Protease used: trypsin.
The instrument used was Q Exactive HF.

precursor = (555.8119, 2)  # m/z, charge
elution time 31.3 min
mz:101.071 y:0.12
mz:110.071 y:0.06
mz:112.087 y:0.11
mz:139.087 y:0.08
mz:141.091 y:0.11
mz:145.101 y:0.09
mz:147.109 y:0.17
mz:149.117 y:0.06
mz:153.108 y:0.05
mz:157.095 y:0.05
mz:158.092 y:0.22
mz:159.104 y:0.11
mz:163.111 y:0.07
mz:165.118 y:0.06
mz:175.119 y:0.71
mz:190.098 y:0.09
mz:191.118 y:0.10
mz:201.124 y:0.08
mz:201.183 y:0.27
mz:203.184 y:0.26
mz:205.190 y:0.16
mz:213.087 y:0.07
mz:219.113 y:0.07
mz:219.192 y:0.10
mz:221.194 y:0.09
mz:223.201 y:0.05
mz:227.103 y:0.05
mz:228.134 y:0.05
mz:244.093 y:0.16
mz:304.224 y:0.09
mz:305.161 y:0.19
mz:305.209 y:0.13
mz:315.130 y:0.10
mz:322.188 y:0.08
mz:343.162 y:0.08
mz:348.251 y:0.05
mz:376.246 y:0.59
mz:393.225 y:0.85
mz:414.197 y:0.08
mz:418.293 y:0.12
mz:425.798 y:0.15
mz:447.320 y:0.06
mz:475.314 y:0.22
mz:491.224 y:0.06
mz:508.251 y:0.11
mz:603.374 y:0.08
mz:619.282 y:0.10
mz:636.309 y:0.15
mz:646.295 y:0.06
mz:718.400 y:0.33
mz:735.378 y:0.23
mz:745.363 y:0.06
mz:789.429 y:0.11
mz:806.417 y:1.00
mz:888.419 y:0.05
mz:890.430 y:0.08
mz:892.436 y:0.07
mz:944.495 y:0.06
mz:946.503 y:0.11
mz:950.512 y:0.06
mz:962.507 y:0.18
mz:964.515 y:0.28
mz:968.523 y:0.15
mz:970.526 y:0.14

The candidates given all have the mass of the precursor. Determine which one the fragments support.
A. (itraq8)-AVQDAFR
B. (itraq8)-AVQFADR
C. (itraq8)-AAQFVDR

A fits best. Matched b and y ions: 11 for A, 7 for B and 3 for C.

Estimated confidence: high
What each peak is:
101.071: immonium Q
112.087: immonium R-NH3
158.092: y1-NH3
175.119: y1
191.118: internal AF-CO
219.113: internal AF
228.134: internal VQ
244.093: internal QD
305.161: y2-NH3
315.130: internal QDA
322.188: y2
343.162: internal VQD
348.251: a1
376.246: b1
393.225: y3
414.197: internal VQDA
447.320: a2
475.314: b2
491.224: y4-NH3
508.251: y4
603.374: b3
619.282: y5-NH3
636.309: y5
718.400: b4
735.378: y6
789.429: b5